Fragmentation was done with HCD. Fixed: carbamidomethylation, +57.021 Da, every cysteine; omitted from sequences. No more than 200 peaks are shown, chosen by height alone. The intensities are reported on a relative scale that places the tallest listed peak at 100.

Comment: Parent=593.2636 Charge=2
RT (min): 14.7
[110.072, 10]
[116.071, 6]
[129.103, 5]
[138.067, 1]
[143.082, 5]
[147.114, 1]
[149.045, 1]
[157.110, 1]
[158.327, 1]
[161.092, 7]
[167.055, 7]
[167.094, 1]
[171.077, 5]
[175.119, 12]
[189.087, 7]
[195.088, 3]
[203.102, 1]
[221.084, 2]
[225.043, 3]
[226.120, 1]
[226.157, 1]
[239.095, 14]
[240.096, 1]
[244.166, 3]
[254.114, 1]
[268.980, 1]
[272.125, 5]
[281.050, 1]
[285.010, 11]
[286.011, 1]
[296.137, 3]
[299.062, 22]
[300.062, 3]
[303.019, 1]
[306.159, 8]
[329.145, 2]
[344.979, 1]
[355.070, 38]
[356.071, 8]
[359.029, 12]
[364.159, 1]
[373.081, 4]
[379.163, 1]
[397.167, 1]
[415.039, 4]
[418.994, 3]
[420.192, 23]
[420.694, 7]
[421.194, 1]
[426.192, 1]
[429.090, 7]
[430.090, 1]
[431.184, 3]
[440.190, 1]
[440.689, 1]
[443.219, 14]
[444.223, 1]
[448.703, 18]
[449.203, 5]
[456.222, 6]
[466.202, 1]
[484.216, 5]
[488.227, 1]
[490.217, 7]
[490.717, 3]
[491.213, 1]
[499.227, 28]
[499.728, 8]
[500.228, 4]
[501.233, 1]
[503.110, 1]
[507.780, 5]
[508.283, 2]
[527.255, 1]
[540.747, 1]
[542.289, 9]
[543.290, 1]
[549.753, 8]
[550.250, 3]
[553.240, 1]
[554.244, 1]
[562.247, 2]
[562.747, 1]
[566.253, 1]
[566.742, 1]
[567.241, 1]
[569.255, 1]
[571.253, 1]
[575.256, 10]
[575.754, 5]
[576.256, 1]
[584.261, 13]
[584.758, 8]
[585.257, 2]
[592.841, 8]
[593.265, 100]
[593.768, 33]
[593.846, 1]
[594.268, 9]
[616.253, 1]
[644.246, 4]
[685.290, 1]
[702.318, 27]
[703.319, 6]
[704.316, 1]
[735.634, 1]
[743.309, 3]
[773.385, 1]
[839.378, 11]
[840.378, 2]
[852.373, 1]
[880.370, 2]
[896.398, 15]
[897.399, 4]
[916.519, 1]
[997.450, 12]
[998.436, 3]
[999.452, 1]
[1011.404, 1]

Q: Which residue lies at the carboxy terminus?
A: R = arginine.

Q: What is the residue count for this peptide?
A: The peptide is 10 residues long.

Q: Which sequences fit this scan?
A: STTGHCVHMR (probable)

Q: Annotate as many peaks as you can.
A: 110.072 (Imm-H), 157.110 (y1-18), 161.092 (a2), 167.094 (internal GH-28), 171.077 (b2-18), 175.119 (y1), 189.087 (b2), 195.088 (internal GH), 203.102 (internal TT), 272.125 (b3-18), 296.137 (internal TGH), 306.159 (y2), 329.145 (b4-18), 397.167 (internal HCV), 420.192 (y6(2+)), 420.694 (y6(2+) M+1), 421.194 (y6(2+) M+2), 426.192 (y3-17), 440.190 (y7-17(2+)), 440.689 (b8(2+)), 443.219 (y3), 444.223 (y3 M+1), 448.703 (y7(2+)), 449.203 (y7(2+) M+1), 456.222 (a5), 466.202 (b5-18), 484.216 (b5), 490.217 (y8-18(2+)), 490.717 (y8-18(2+) M+1), 499.227 (y8(2+)), 499.728 (y8(2+) M+1), 500.228 (y8(2+) M+2), 540.747 (y9-18(2+)), 542.289 (y4), 543.290 (y4 M+1), 549.753 (y9(2+)), 550.250 (y9(2+) M+1), 584.261 (precursor-18(2+)), 584.758 (precursor-18(2+) M+1), 585.257 (precursor-18(2+) M+2), 593.265 (precursor(2+)), 593.768 (precursor(2+) M+1), 594.268 (precursor(2+) M+2), 616.253 (a6), 644.246 (b6), 685.290 (y5-17), 702.318 (y5), 703.319 (y5 M+1), 704.316 (y5 M+2), 743.309 (b7), 839.378 (y6), 840.378 (y6 M+1), 880.370 (b8), 896.398 (y7), 897.399 (y7 M+1), 997.450 (y8)

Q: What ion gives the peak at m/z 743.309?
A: mz=743.309; ion=b7; description=the first 7 residues (STTGHCV), charge 1+

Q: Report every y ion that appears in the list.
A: y1, y2, y3, y4, y5, y6, y7, y8 and y9.